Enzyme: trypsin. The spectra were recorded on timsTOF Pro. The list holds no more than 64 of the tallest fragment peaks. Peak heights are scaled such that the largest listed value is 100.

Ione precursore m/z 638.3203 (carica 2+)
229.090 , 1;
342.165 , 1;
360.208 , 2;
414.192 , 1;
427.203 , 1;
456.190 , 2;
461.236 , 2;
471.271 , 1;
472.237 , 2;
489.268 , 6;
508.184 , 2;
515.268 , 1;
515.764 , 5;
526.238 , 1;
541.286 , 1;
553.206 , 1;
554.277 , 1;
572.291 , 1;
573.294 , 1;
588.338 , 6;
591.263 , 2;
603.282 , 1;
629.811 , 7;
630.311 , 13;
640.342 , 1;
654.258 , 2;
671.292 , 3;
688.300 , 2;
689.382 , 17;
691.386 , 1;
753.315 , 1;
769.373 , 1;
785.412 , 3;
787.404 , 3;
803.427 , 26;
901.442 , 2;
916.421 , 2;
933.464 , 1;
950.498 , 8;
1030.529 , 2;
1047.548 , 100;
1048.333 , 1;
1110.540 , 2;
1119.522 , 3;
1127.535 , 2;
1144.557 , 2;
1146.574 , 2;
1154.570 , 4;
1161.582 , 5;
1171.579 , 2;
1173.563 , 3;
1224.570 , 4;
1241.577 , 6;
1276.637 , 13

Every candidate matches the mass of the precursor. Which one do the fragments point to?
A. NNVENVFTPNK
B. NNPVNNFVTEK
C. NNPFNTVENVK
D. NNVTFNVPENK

Result: C, NNPFNTVENVK. Compare the matched b and y ions: 3 for A, 4 for B, 10 for C and 3 for D.

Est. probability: 99%
Peaks accounted for:
y4+	489.268
y5+	588.338
y6+	689.382
y7+	803.427
y8+	950.498
y9+	1047.548
y10+	1161.582
b2+	229.090
b6+	688.300
b8+	916.421
y4-NH3+	472.237
y7-H2O+	785.412
y8-NH3+	933.464
y9-NH3+	1030.529
y9-H2O++	515.268
y9-NH3++	515.764
y10-NH3+	1144.557
y10-H2O++	572.291
b4-NH3+	456.190
b7-H2O+	769.373
precursor-NH3++	629.811